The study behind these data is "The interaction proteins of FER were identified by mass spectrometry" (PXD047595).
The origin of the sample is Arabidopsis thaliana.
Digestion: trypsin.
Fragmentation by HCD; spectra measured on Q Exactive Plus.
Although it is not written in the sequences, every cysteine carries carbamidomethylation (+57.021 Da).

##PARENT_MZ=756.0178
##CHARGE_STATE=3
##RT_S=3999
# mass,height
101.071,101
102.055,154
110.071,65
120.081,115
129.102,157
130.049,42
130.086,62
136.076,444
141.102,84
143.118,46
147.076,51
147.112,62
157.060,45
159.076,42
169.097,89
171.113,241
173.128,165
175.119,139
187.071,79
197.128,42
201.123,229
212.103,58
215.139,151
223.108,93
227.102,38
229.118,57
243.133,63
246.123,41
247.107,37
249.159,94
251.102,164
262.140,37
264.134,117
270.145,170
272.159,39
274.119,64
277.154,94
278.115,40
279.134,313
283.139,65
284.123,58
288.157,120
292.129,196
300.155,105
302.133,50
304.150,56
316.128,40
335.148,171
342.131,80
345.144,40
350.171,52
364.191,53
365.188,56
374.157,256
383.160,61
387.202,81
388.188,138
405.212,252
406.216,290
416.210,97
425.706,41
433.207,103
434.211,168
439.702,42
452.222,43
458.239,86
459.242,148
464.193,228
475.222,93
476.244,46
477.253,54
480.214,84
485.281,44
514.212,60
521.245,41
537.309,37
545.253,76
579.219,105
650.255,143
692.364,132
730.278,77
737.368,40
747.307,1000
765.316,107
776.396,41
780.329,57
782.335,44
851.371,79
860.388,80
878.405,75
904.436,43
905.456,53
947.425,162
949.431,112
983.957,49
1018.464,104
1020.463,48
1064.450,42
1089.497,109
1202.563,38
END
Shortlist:
1. IGEPGQTHEDLAASLPADECR | 99%
Formula: C93H148N28O36S
Monoisotopic mass: 2265.0332 Da
Precursor mass error: -0.7 ppm
Intensity explained: 37%
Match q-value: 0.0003
Residues whose order the peaks leave open: I1-G2, P4-E9
Explained peaks:
* 175.119 = y1
* 335.148 = y2
* 464.193 = y3
* 579.219 = y4
* 650.255 = y5
* 747.307 = y6
* 374.157 = y6++
* 860.388 = y7
* 947.425 = y8
* 1018.464 = y9
* 1089.497 = y10
* 545.253 = y10++
* 983.957 = y18++
* 171.113 = b2
* 300.155 = b3
* 949.431 = b9
* 475.222 = b9++
* 1064.450 = b10
* 730.278 = y6-NH3
* 143.118 = a2
* 272.159 = a3
* 283.139 = int(PGQ)
* 284.123 = int(GEP)
* 521.245 = int(PGQTH)
* 101.071 = immonium Q
* 102.055 = immonium E
* 110.071 = immonium H